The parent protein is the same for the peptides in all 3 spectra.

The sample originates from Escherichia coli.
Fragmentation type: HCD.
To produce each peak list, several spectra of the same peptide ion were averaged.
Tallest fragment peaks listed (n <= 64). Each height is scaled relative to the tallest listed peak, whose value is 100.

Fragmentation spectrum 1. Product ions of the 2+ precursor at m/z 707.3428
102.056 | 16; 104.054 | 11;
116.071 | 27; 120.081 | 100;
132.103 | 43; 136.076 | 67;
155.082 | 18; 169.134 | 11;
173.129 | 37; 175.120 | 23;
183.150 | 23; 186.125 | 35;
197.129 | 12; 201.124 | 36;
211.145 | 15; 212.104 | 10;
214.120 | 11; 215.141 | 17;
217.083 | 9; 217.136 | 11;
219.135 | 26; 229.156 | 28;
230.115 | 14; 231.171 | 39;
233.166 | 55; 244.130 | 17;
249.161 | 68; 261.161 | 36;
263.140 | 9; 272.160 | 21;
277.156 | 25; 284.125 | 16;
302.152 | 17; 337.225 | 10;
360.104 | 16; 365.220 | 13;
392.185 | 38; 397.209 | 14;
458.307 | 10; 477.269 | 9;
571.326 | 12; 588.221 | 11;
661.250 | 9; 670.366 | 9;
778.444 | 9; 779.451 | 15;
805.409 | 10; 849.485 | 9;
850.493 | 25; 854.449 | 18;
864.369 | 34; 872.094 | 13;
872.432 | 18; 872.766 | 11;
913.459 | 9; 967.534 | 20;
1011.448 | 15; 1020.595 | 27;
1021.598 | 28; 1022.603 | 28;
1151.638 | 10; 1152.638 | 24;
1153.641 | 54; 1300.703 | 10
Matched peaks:
  132.103 y1 +L
  231.171 y2 +V
  277.156 b2 +YL
  392.185 b3 +D
  864.369 b7
  1011.448 b8 +F
  249.161 a2
  272.160 ATV internal
  360.104 DED internal
  102.056 imm(E)
  120.081 imm(F)
  136.076 imm(Y)
Leading candidate: YLDIDEDFATVL 0.99

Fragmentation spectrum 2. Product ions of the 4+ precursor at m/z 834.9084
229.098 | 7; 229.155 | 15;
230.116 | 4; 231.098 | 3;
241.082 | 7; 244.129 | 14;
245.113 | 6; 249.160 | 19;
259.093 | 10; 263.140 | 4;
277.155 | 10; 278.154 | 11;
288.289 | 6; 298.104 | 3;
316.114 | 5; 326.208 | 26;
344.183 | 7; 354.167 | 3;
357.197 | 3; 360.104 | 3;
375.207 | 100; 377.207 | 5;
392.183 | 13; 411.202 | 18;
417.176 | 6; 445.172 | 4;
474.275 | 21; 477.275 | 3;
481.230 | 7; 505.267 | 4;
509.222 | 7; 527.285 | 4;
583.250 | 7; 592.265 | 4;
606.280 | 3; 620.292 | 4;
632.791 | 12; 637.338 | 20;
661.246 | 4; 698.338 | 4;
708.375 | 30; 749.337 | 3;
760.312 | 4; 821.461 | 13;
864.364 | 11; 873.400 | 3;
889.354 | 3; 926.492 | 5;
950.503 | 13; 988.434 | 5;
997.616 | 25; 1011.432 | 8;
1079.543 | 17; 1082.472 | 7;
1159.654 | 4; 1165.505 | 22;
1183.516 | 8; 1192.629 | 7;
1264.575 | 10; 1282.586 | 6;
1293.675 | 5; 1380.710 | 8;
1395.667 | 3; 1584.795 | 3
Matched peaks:
  278.154 y2 +MK
  375.207 y3 +P
  474.275 y4 +V
  637.338 y5 +Y
  708.375 y6 +A
  821.461 y7 +L
  950.503 y8 +E
  1079.543 y9 +E
  1192.629 y10 +L
  1293.675 y11 +T
  1380.710 y12 +S
  1584.795 y14 +GF
  277.155 b2 +YL
  392.183 b3 +D
  505.267 b4 +I
  620.292 b5 +D
  749.337 b6 +E
  864.364 b7 +D
  1011.432 b8 +F
  1082.472 b9 +A
  1183.516 b10 +T
  1282.586 b11 +V
  1395.667 b12 +L
  357.197 y3-18
  1165.505 b10-18
  1264.575 b11-18
  249.160 a2
  477.275 a4
  229.098 PM internal
  231.098 EE-28 internal
  241.082 EE-18 internal
  259.093 EE internal
  263.140 YV internal
  298.104 EEG-18 internal
  316.114 EEG internal
  344.183 TLE internal
  360.104 DED internal
Leading candidate: YLDIDEDFATVLVEEGFSTLEELAYVPMK 0.99

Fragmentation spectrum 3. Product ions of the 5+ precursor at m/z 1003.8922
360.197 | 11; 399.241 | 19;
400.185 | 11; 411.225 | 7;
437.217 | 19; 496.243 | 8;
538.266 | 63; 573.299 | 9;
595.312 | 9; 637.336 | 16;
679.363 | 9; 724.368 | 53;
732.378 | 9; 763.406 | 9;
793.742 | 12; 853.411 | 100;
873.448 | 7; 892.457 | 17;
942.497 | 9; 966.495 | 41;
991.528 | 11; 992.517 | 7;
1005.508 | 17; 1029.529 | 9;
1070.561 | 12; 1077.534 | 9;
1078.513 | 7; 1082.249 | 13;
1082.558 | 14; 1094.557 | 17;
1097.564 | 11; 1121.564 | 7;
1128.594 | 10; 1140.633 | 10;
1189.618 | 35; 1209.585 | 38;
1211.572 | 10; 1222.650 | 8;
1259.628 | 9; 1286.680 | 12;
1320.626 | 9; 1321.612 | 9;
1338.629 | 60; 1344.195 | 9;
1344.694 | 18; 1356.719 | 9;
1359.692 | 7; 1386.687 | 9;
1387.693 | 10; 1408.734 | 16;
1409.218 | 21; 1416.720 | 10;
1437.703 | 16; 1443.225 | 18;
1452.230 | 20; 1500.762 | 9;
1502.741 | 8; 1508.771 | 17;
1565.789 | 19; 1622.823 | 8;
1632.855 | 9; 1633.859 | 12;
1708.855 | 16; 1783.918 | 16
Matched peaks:
  437.217 y3 +FDR
  538.266 y4 +T
  637.336 y5 +V
  724.368 y6 +S
  853.411 y7 +E
  966.495 y8 +I
  1094.557 y9 +Q
  1209.585 y10 +D
  1338.629 y11 +E
  1437.703 y12 +V
  399.241 b3 +WLV
  942.497 b8
  1070.561 b9 +Q
  763.406 b13^2+
  991.528 b17^2+
  1140.633 b20^2+ +AAR
  1286.680 b22^2+ +YE
  1344.195 b23^2+ +D
  1452.230 b25^2+ +ES
  1508.771 b26^2+ +L
  1565.789 b27^2+ +N
  1077.534 y9-17
  1320.626 y11-18
  1321.612 y11-17
  1443.225 b25-18^2+
  400.185 NLGD internal
  1344.694 b23^2+ iso1
Leading candidate: WLVVDEVTQPTKEITLEAARYEDESLNLGDYVEDQIESVTFDR 0.99

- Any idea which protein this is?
  Transcription termination/antitermination protein NusA (nusA, P0AFF6).

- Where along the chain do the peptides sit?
  WLVVDEVTQPTKEITLEAARYEDESLNLGDYVEDQIESVTFDR (62-104), YLDIDEDFATVL (362-373), YLDIDEDFATVLVEEGFSTLEELAYVPMK (362-390).

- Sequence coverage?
  That is 72 of 495 residues, so 15%.